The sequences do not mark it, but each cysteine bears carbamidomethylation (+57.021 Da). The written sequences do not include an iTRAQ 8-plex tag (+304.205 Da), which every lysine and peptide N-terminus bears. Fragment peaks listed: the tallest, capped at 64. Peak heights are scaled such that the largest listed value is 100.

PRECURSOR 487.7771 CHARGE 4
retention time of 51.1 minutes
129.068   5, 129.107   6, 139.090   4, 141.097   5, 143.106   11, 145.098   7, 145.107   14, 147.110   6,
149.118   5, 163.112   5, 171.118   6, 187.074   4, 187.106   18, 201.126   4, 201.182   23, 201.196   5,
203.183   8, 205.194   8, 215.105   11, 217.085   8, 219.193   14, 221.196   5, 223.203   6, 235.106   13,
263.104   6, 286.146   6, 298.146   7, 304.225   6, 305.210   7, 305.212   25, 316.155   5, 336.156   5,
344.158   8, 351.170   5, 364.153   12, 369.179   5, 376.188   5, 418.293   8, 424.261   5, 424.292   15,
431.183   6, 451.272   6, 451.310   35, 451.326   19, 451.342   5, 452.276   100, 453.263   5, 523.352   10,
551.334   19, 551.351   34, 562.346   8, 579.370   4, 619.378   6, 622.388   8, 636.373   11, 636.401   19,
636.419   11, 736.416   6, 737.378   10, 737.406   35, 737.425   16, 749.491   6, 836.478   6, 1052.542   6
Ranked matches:
  FVADVTDFLGQK | 0.99
Modifications: only the fixed ones
Calculated monoisotopic mass: 1947.0927 Da
Error: -6.9 ppm
Intensity explained: 43%
Backbone bonds with an ion: 10 of 11
Protein match: Galectin-3-binding protein (LGALS3BP, A0ABI7Y9R3)
Measured neutral mass: 1947.079 Da
Ions assigned:
y1	451.326
y2	579.370
y3	636.401
y4	749.491
b1	452.276
b2	551.351
b3	622.388
b4	737.406
b5	836.478
b7	1052.542
y2-NH3	562.346
y3-NH3	619.378
a1	424.292
a2	523.352
int(DFL)	376.188
intact tag	305.212

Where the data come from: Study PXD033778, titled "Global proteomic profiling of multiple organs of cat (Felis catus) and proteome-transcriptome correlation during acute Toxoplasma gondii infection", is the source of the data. Species sampled: Felis catus. Sample conditions: time: 7 days post-infection. Protease: trypsin. Spectrometer: TripleTOF 5600.